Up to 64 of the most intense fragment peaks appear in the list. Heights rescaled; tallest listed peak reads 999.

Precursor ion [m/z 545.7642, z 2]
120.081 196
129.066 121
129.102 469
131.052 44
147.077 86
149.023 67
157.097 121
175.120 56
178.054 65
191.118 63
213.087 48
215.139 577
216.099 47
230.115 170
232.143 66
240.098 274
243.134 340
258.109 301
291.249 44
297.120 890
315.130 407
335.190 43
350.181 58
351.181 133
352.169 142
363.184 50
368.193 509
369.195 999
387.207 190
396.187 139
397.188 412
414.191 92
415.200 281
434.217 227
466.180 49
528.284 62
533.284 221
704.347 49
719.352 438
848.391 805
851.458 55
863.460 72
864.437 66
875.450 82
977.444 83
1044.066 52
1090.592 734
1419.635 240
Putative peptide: LEEGEVAMGR
Certainty: 99%
Modified residues: none; Precursor error: +1.3 ppm; Explained intensity: 27%; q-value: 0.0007; Protein: Protein RRP5 homolog (PDCD11, Q14690); Location: 1227-1236; Observed mass: 1089.514 Da; Order not shown by the fragments: G4-E5
Fragment ions:
175.120: y1+
232.143: y2+
363.184: y3+
434.217: y4+
533.284: y5+
719.352: y7+
848.391: y8+
977.444: y9+
243.134: b2+
215.139: a2+

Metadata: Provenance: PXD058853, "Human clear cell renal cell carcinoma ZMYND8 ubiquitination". The sample was prepared from Homo sapiens. Sample conditions: strain: HEK293T; material: cell lysate immunoprecipitate; genotype: overexpression of tagged ZMYND8, ubiquitin and SPOP. The protease used was trypsin. Instrument: LTQ Orbitrap Elite. Charge deconvolution was applied to those fragments whose charge was readable.